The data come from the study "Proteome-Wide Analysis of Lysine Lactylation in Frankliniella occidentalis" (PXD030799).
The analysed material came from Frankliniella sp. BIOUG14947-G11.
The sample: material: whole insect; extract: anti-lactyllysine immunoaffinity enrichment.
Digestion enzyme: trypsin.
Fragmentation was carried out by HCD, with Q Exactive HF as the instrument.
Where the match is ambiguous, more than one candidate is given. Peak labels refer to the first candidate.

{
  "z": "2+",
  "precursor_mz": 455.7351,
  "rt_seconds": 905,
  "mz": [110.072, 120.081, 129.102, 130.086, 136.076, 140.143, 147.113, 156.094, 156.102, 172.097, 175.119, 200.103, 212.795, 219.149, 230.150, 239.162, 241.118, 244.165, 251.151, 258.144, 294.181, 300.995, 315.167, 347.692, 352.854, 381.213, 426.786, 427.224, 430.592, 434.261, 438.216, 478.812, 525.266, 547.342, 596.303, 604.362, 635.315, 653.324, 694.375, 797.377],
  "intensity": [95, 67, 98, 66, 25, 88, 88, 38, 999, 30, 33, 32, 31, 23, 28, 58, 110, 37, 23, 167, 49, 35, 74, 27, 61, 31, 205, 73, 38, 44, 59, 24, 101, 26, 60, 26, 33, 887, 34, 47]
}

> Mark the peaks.
y1 +K (147.113) | y2 +F (294.181) | y3 +S (381.213) | y5 +SG (525.266) | y6 +A (596.303) | y7 +G (653.324) | y8^2 +K(+72.02) (427.224) | b2 +GK(+72.02) (258.144) | b3 +G (315.167) | y1-18 (129.102) | y1-17 (130.086) | y7-18 (635.315) | b2-17 (241.118) | a2 (230.150) | Imm-F (120.081)

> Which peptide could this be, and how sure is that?
GK(+72.02)GASGSFK
Estimated probability: 0.90

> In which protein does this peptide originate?
Histone H1-like (LOC113212419, A0A6J1T8A9, Frankliniella occidentalis), residues 44 to 52 (not unique: other genes encoding it, 4).

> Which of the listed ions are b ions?
b2 and b3.

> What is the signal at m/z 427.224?
m/z 427.224 is y8^2: the last 8 residues (KGASGSFK), charge 2+.